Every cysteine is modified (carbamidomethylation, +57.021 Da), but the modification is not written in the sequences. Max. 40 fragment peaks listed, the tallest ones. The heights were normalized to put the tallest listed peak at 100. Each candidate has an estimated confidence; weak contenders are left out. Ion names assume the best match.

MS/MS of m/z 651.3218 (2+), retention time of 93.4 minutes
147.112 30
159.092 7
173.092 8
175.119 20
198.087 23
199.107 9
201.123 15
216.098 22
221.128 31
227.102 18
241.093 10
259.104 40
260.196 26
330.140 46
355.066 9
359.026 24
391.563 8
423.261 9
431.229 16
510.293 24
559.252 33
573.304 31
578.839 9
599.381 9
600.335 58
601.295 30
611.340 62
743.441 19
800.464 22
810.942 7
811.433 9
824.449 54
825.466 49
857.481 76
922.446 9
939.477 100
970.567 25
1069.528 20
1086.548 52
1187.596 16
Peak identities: 939.477: y8+; 611.340: y5+; 824.449: y7+; 1086.548: y9+; 147.112: y1+; 260.196: y2+; 510.293: y4+; 198.087: b2-H2O+; 216.098: b2+; 1069.528: y9-NH3+; 1187.596: y10+; 201.123: internal-VT; 423.261: y3+; 922.446: y8-NH3+
What it could be:
* [Carbamyl]-ATFDNVTSYLK	99%
Modified residues: carbamylation on the N-terminus; Formula: C58H88N14O20; Calculated monoisotopic mass: 1300.6299 Da; Mass error: -0.7 ppm; Backbone bonds with an ion: 9 of 10; Residues the ladder does not order: N5-V6

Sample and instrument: This one is from Homo sapiens. Recorded for this sample: strain: NB4; material: cells; medium: RPMI-1640; method: label-free nanoLC-MS/MS, Q Exactive, Top10 HCD. Digestion protease: trypsin. Spectra were acquired by HCD fragmentation.